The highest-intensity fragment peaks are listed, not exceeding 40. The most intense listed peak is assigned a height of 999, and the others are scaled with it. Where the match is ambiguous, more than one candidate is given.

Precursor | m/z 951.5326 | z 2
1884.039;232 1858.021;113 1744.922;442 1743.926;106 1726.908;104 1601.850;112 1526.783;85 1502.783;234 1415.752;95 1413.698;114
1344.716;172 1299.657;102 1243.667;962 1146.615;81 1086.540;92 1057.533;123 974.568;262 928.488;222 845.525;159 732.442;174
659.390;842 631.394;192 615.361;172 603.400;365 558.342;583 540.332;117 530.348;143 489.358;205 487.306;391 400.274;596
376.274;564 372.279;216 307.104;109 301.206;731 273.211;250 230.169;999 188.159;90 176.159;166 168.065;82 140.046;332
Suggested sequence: (tmt)-AVSATPGDELENLK(tmt)
Match confidence: 0.99
Not ruled out: none in contention
Molecular formula: C77[13C]8H142N18[15N]2O28
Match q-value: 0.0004
Protein: Uncharacterized protein (NEMVEDRAFT_v1g220404, A7T0F6)
Species: Nematostella vectensis
Observed mass: 1901.051 Da
Residues the ladder does not order: G7-D8
Matched peaks:
  230.169 cleaved tag
  1243.667 y9
  659.390 b5
  301.206 b1
  400.274 b2
  558.342 b4
  376.274 y1
  487.306 b3
  603.400 y3
  974.568 y6
  273.211 a1
  1502.783 y12
  928.488 b8
  372.279 a2
  489.358 y2
  631.394 a5
  732.442 y4
  1344.716 y10
  845.525 y5
  530.348 a4
  1057.533 b9
  540.332 b4-H2O
  1413.698 b12
  1601.850 y13
  1299.657 b11
  1415.752 y11
  1526.783 b13
  1146.615 y8

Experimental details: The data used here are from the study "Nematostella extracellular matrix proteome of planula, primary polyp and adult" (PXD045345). Sample species: Nematostella vectensis. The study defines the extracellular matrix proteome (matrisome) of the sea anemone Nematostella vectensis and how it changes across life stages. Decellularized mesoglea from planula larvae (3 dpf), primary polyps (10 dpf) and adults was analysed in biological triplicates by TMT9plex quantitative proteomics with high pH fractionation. Digestion enzyme: trypsin. The peptides were measured on Q Exactive.